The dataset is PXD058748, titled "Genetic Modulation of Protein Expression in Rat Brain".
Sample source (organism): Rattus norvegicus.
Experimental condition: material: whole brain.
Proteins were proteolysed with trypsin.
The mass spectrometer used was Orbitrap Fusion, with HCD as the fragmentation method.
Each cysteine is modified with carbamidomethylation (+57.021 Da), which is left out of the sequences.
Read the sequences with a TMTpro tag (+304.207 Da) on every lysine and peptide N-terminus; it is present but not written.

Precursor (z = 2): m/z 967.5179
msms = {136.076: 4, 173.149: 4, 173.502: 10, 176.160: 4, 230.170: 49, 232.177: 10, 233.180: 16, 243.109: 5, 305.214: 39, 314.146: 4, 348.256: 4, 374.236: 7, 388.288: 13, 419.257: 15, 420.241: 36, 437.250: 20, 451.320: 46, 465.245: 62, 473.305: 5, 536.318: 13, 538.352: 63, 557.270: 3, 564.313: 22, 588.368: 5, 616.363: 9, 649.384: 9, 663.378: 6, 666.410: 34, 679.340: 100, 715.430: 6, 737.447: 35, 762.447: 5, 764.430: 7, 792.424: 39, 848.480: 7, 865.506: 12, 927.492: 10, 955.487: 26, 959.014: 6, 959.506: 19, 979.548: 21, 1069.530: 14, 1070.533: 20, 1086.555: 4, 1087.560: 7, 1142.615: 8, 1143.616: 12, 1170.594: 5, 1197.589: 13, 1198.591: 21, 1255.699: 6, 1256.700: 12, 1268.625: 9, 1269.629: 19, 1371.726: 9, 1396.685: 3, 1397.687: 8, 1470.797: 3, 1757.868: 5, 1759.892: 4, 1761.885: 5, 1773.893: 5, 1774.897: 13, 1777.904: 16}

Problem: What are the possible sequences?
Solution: CVDLYNQAQSK - 0.99

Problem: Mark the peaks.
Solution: 136.076 [immonium Y]; 243.109 [int NQ]; 305.214 [cleaved tag]; 314.146 [int NQA]; 437.250 [a1]; 451.320 [y1]; 465.245 [b1]; 536.318 [a2]; 538.352 [y2]; 564.313 [b2]; 649.384 [y3-NH3]; 666.410 [y3]; 679.340 [b3]; 737.447 [y4]; 764.430 [a4]; 792.424 [b4]; 848.480 [y5-NH3]; 865.506 [y5]; 927.492 [a5]; 955.487 [b5]; 959.014 [p-NH3²⁺]; 979.548 [y6]; 1069.530 [b6]; 1142.615 [y7]; 1197.589 [b7]; 1255.699 [y8]; 1268.625 [b8]; 1396.685 [b9]

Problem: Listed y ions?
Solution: y1, y2, y3, y4, y5, y6, y7 and y8.

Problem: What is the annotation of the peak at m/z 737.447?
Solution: What appears at m/z 737.447 is y4, namely the last 4 residues (AQSK), charge 1+.